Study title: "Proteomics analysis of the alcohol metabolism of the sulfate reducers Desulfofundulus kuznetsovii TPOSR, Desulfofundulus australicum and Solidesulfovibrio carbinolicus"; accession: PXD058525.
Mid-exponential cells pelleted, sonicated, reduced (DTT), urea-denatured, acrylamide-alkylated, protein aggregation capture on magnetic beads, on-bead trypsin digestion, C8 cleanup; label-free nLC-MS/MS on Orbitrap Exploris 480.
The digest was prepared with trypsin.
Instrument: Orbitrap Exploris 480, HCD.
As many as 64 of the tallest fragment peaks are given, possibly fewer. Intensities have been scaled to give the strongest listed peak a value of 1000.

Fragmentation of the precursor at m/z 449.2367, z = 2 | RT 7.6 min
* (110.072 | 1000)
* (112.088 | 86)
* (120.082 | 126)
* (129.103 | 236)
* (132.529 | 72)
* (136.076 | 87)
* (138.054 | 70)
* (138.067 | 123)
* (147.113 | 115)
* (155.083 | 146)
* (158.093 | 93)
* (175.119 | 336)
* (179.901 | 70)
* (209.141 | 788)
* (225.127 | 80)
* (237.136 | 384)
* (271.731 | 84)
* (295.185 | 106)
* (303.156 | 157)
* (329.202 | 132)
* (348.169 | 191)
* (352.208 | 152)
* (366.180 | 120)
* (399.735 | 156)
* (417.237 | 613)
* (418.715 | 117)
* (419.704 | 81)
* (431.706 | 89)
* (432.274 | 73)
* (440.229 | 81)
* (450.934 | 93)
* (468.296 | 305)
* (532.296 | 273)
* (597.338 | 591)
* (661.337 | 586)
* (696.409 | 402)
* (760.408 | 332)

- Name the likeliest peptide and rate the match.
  {"HVEPM(+15.99)LR": "confident"}

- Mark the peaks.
  110.072 is imm(H); 112.088 is imm(R-NH3); 158.093 is y(1)-NH3; 175.119 is y(1); 209.141 is a(2); 237.136 is b(2); 348.169 is b(3)-H2O; 366.180 is b(3); 417.237 is precursor-CH4SO++; 440.229 is precursor-H2O++; 468.296 is y(4)-CH4SO; 532.296 is y(4); 597.338 is y(5)-CH4SO; 661.337 is y(5); 696.409 is y(6)-CH4SO; 760.408 is y(6)

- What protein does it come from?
  2-oxoacid:acceptor oxidoreductase subunit alpha (C3Y92_08655, A0A4P6HJK0, Solidesulfovibrio carbinolicus), residues 324 to 330.

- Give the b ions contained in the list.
  b2 and b3.